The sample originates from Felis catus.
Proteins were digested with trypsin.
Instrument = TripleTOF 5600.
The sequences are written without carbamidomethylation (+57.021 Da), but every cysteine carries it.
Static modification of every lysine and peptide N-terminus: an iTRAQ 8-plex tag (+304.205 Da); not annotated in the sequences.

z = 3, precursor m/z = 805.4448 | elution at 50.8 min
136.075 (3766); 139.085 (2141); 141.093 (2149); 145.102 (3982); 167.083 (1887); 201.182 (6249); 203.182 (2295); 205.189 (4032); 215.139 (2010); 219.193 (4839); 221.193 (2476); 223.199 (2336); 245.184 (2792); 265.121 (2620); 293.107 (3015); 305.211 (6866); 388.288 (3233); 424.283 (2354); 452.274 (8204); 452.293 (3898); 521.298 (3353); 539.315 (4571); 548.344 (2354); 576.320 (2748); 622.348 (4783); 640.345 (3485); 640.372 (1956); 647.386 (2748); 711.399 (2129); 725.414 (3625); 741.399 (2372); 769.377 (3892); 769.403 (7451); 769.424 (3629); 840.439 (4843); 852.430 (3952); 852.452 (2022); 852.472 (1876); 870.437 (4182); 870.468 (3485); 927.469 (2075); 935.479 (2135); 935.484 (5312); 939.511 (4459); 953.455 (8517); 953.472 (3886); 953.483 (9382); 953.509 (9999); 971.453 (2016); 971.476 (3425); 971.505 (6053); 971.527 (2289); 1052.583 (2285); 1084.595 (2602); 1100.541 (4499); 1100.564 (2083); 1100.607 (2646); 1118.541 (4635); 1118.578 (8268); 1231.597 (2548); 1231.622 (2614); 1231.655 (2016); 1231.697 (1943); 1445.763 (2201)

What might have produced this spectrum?
FSTETTFLVDKYEIL
Certainty: very high, 99%

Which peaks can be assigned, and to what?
{"953.483": "b6-H2O", "1118.578": "b7", "452.274": "b1", "769.403": "b4", "305.211": "whole tag", "971.505": "b6", "840.439": "int(DKYE)", "622.348": "b3-H2O", "539.315": "b2", "939.511": "b11++", "870.437": "b5", "852.430": "b5-H2O", "136.075": "immonium Y", "725.414": "int(KYE)", "521.298": "b2-H2O", "245.184": "y2", "424.283": "a1", "1445.763": "b10", "711.399": "int(DKY)", "1100.564": "b7-H2O", "1231.655": "b8", "640.372": "b3"}

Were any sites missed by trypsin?
The number of missed sites is 1: after K11.

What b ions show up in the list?
b1, b2, b3, b4, b5, b6, b7, b8, b10 and b11.